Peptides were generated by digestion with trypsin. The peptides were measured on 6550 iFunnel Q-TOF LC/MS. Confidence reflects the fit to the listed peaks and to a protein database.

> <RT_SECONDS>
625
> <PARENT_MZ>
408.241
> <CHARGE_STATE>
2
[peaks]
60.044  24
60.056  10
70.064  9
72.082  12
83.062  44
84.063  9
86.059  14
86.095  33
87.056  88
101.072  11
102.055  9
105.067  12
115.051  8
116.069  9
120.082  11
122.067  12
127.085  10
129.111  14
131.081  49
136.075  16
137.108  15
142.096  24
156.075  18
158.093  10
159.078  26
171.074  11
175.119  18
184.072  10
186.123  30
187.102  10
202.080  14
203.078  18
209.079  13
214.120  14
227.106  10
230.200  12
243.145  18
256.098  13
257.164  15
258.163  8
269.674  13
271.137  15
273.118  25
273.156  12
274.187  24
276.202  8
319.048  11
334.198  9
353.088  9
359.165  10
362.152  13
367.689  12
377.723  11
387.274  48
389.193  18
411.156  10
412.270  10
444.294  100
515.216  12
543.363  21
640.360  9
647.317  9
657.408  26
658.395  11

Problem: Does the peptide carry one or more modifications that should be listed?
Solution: No, none to report.

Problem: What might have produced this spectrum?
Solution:
* ASNVGLVR (99%)

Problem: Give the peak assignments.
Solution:
mz,ion
175.119,y1
274.187,y2
387.274,y3
444.294,y4
543.363,y5
657.408,y6
159.078,b2
273.118,b3
158.093,y1-17
257.164,y2-17
131.081,a2
60.044,immonium S
72.082,immonium V
86.095,immonium L/I
87.056,immonium N

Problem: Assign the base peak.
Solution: The ion y4 gives the peak at m/z 444.294; it corresponds to the last 4 residues (GLVR), charge 1+.